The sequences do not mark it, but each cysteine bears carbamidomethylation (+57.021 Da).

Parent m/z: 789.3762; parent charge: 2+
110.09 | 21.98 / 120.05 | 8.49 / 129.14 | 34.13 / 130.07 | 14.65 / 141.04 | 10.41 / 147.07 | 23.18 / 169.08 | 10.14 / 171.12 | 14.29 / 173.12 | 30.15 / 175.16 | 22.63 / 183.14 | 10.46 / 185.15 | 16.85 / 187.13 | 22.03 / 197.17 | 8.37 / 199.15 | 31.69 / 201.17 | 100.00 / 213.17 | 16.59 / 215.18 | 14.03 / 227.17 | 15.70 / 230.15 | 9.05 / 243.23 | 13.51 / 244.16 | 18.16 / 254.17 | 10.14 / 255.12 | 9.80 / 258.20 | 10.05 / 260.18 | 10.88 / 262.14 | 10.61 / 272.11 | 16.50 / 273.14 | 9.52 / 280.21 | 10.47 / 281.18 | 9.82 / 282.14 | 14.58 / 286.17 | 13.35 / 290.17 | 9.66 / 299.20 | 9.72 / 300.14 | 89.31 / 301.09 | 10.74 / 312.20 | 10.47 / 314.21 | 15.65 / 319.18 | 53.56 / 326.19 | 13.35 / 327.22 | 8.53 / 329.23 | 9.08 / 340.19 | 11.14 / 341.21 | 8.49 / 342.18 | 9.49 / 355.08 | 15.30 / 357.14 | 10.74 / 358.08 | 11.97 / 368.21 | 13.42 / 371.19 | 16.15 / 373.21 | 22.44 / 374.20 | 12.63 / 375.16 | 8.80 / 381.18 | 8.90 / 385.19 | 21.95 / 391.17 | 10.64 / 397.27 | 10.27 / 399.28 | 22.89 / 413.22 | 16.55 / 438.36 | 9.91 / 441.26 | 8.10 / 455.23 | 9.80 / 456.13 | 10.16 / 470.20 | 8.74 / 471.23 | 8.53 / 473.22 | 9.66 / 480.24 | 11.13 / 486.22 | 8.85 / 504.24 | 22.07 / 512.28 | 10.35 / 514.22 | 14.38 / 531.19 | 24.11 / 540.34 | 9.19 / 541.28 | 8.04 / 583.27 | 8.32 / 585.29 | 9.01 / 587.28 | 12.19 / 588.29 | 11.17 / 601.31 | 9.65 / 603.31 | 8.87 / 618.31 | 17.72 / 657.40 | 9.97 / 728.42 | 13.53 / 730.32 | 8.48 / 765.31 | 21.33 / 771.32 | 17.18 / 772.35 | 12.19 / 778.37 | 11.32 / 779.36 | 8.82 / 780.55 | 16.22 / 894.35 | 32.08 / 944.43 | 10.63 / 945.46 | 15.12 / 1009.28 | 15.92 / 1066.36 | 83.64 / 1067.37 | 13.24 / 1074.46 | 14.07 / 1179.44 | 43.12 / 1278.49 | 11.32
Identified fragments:
b2	201.17
b3	300.14
y10	1066.36
y3	319.18
y11	1179.44
y8	894.35
a2	173.12
y5	531.19
b4	399.28
y1	175.16
y7	765.31
y2-H2O	244.16
y6	618.31
a3	272.11
parent-H2O++	780.55
a4	371.19
y9	1009.28
b3-H2O	282.14
y5-NH3	514.22
y10 M+1	1067.37
y12	1278.49
y2	262.14
b2-H2O	183.14
b5	512.28
b4-H2O	381.18
imm F	120.05
Hits:
1) GE[Methyl]VVLGDEFSPDGSR	highly likely
Calculated mass: 1576.7369 Da; Share of listed intensity explained: 44%; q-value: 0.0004; Neutral mass: 1576.738 Da

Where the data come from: The sample was sourced from Salmonella phage SPN3US. The sample: material: cells; medium: M9CA medium with glucose. Digest: trypsin. Measurements were performed with Orbitrap Fusion Lumos as the instrument. Fragment m/z values are accurate only to about 0.5.